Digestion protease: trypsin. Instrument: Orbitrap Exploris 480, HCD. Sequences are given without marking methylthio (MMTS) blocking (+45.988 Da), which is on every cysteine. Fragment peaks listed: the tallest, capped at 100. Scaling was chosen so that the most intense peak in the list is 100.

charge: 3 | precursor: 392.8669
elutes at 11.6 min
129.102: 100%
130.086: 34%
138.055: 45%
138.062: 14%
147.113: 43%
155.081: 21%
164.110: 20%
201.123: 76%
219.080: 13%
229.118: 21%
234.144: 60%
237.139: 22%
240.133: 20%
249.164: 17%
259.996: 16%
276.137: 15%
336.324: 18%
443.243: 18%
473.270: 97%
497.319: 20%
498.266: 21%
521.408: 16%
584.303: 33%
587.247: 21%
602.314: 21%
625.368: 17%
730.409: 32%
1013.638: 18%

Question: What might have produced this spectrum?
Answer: VEAM(ox)KEPAASK - 99%

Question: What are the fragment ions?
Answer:
m/z 129.102: y1-18
m/z 473.270: y5
m/z 201.123: a2
m/z 234.144: y2
m/z 147.113: y1
m/z 130.086: y1-17
m/z 584.303: y6-18
m/z 730.409: y7
m/z 237.139: y5^2
m/z 229.118: b2
m/z 602.314: y6
m/z 240.133: int(PAA)
m/z 276.137: int(M(ox)K)
m/z 219.080: int(AM(ox))

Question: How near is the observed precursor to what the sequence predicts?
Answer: Calculated m/z: 392.8692; error: -5.7 ppm.

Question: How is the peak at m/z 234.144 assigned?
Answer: The peak at m/z 234.144 is assigned to y2, which represents the last 2 residues (SK), charge 1+.